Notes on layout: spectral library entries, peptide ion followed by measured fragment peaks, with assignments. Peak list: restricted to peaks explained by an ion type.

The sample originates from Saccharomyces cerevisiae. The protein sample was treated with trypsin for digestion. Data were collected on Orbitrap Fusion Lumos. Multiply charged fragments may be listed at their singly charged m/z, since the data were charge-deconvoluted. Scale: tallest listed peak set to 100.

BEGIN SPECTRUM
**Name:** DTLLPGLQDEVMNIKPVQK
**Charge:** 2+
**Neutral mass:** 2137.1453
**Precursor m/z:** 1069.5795
# m/z;height;Annotation
199.072;3.3;b2-H2O
217.082;4.3;b2
268.165;5.1;int. LPG
275.172;6.1;y2
312.156;40.5;b3-H2O
330.166;16.9;b3
396.225;6.3;int. PGLQ
471.293;23.2;y4
511.252;6.7;int. PGLQD
599.389;14.1;y5
712.473;3.3;y6
826.518;3.2;y7
905.001;5.0;y16++
957.553;10.8;y8
1056.625;4.9;y9
1185.670;8.9;y10
1300.686;9.8;y11
1411.739;4.1;y12-NH3
1598.866;3.5;y14
1695.914;100.0;y15
END SPECTRUM
Confidence: 99%

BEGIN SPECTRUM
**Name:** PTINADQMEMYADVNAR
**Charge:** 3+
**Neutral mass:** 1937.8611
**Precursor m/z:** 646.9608
# m/z;height;Annotation
181.097;5.0;b2-H2O
186.088;3.9;int. NA
199.108;6.6;b2
207.113;6.8;int. YA-CO
233.095;4.4;int. ME-CO
235.108;6.6;int. YA
244.093;4.4;int. DQ
261.091;8.6;int. ME
294.182;6.4;b3-H2O
343.173;6.2;y3-NH3
350.136;5.3;int. YAD
360.200;13.7;y3
426.236;10.7;b4
459.268;52.4;y4
497.273;11.3;b5
574.295;61.6;y5
594.289;4.4;b6-H2O
612.300;22.9;b6
645.333;93.8;y6
722.348;5.8;b7-H2O
723.335;11.6;b7-NH3
740.358;29.6;b7
808.396;100.0;y7
853.389;4.9;b8-H2O
854.375;7.5;b8-NH3
871.400;15.0;b8
939.437;73.6;y8
982.429;5.8;b9-H2O
983.422;7.9;b9-NH3
1000.442;34.8;b9
1050.468;8.4;y9-H2O
1068.479;26.1;y9
1131.481;7.5;b10
1199.517;5.8;y10
END SPECTRUM
Confidence: 99%

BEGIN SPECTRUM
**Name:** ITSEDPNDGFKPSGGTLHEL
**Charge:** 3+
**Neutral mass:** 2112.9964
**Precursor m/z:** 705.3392
# m/z;height;Annotation
187.145;45.7;a2
189.087;8.1;int. TS
197.129;15.2;b2-H2O
212.104;8.0;int. PN
215.140;28.9;b2
217.083;8.8;int. SE
239.115;4.9;int. HE-CO
243.135;8.4;y2-H2O
267.110;13.9;int. HE
284.162;8.2;b3-H2O
327.131;22.7;int. DPN
332.110;8.8;int. SED
398.205;33.8;y3
433.158;5.3;int. TSED
442.160;4.6;int. DPND
513.270;5.0;int. PSGGTL
531.222;7.1;int. PNDGF
659.319;12.7;int. PNDGFK
726.381;5.8;y7
775.888;5.6;y15-H2O++
776.383;6.6;y15-NH3++
813.414;7.0;y8
892.456;8.7;y9-H2O
910.467;87.2;y9
1038.565;17.7;y10
1185.639;4.6;y11
1242.656;38.2;y12
1357.686;7.3;y13
1502.687;10.8;b15
1568.778;100.0;y15
1683.806;18.1;y16
1881.873;8.2;y18-H2O
1899.883;36.2;y18
2000.931;22.0;y19
END SPECTRUM
Confidence: 99%

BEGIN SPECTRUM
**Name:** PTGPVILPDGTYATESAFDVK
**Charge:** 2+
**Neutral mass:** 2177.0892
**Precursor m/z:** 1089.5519
# m/z;height;Annotation
197.128;3.7;int. PV
199.108;2.2;b2
238.119;3.2;b3-H2O
246.181;5.5;y2
254.150;7.1;int. GPV
256.129;4.9;b3
310.213;4.5;int. PVI
353.182;1.5;b4
355.198;2.9;int. TGPV
361.209;2.2;y3
367.235;7.1;int. GPVI
423.296;1.8;int. PVIL
424.256;12.4;a5
434.240;5.9;b5-H2O
452.251;20.4;b5
508.277;3.2;y4
537.340;18.7;a6
547.325;5.4;b6-H2O
565.335;26.6;b6
579.314;2.4;y5
605.258;3.3;int. PDGTYA
650.425;14.7;a7
660.409;4.3;b7-H2O
666.347;8.0;y6
678.420;17.8;b7
795.390;3.4;y7
890.500;1.8;b9
896.438;6.5;y8
967.474;4.6;y9
1130.538;4.4;y10
1288.607;14.4;y12
1403.635;4.6;y13
1482.679;8.6;y14-H2O
1500.688;100.0;y14
1595.763;2.4;y15-H2O
1613.773;33.0;y15
1726.859;11.0;y16
END SPECTRUM
Confidence: 99%